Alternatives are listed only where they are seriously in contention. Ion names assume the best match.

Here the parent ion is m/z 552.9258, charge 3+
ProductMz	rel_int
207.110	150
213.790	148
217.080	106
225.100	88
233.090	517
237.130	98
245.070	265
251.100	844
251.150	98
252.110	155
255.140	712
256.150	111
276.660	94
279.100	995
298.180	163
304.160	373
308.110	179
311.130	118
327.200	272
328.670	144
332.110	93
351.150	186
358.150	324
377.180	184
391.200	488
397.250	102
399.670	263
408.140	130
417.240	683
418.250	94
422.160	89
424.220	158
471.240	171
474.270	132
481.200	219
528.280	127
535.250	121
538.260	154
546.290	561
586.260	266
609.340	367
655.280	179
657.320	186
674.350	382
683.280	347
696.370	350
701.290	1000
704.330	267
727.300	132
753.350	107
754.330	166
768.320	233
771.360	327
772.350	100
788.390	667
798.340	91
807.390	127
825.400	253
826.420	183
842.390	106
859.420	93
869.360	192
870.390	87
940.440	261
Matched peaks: 304.160 y2, 417.240 y3, 546.290 y4, 674.350 y5, 788.390 y6, 859.420 y7, 358.150 b3, 471.240 b4, 586.260 b5, 701.290 b6, 351.150 b6^2, 798.340 b7, 399.670 b7^2, 528.280 y4-18, 657.320 y5-17, 328.670 y5-18^2, 771.360 y6-17, 842.390 y7-17, 683.280 b6-18, 481.200 internal HLDD
Top candidate: YGHLDDPANQEIER
Confidence in the match: almost certain, 99%
Formula: C70H105N21O26; Calculated monoisotopic mass: 1655.7540 Da; Mass error: +1.0 ppm; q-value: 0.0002; Protein: Aconitate hydratase, mitochondrial (Aco2, Q9ER34); Position in protein: 71-84; Cleavage: one end was not made by the enzyme

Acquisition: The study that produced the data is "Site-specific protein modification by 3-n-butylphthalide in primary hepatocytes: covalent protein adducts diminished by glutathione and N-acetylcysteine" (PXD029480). Taxon: Rattus norvegicus. The proteins underwent trypsin digestion. Source instrument: Q Exactive HF-X.